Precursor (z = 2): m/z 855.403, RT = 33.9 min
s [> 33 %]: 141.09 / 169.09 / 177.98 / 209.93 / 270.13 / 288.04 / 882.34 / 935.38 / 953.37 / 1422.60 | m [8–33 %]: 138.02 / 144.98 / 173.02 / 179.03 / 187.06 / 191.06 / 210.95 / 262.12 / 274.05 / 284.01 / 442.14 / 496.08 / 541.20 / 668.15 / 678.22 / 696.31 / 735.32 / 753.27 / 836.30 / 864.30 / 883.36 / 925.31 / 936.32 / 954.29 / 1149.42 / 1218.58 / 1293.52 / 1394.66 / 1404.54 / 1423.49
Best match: ESGALTHGEAPVSGEPAT
ID confidence: very high
Chemical formula: C71H112N20O29 | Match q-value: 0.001 | Precursor neutral mass: 1708.791 Da | Peptide ends: one end was not made by the enzyme | Residues whose order the peaks leave open: E1-G3, A4-H7, P11-V12, S13-G14, A17-T18
Ions assigned: 191.06 [y2+] | 288.04 [y3+] | 274.05 [b3+] | 696.31 [b7+] | 753.27 [b8+] | 882.34 [b9+] | 953.37 [b10+] | 1149.42 [b12+] | 1293.52 [b14+] | 1422.60 [b15+] | 173.02 [y2-H2O+] | 270.13 [y3-H2O+] | 541.20 [b6-H2O+] | 678.22 [b7-H2O+] | 735.32 [b8-H2O+] | 864.30 [b9-H2O+] | 935.38 [b10-H2O+] | 1218.58 [b13-H2O+] | 1404.54 [b15-H2O+] | 883.36 [b9+ iso1] | 936.32 [b10-H2O+ iso1] | 954.29 [b10+ iso1] | 1423.49 [b15+ iso1]

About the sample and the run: Proteolytic enzyme: trypsin. Peptides were fragmented with HCD. Fragment masses are of low resolution, good to about 0.5 m/z.